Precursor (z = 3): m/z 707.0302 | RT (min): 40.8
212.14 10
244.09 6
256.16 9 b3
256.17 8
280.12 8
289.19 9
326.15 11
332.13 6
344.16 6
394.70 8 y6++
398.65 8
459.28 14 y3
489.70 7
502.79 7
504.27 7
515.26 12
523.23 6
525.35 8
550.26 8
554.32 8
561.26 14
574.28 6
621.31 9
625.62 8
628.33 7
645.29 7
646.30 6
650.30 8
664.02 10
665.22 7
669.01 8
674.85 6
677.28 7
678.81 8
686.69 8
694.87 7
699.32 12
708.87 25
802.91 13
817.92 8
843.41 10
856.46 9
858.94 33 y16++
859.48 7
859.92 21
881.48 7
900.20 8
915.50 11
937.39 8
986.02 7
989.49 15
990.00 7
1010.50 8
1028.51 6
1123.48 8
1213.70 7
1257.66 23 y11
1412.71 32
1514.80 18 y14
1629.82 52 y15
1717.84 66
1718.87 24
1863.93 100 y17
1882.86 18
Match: AALFSDVGTAGLLDDVDRQR
How sure: probable
Calculated mass: 2118.0705 Da
Bond coverage: 7 of 19
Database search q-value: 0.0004
Protein's organism: Caulobacter vibrioides
Observed mass: 2118.069 Da

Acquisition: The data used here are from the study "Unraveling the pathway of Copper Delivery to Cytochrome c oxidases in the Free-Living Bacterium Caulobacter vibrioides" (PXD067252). Species: Caulobacter vibrioides NA1000. The study examines how Caulobacter vibrioides delivers copper to its aa3-type and cbb3-type cytochrome c oxidases, including the roles of the FixI ATPase, the PccA chaperone, CtaG and the outer membrane receptor TccA. Label-free proteomics compared whole-cell proteomes of wild type and Cu-trafficking or oxidase mutants, and of cells grown aerobically or microaerobically in PYE medium. For digestion, trypsin was used. Spectra were acquired on timsTOF Pro.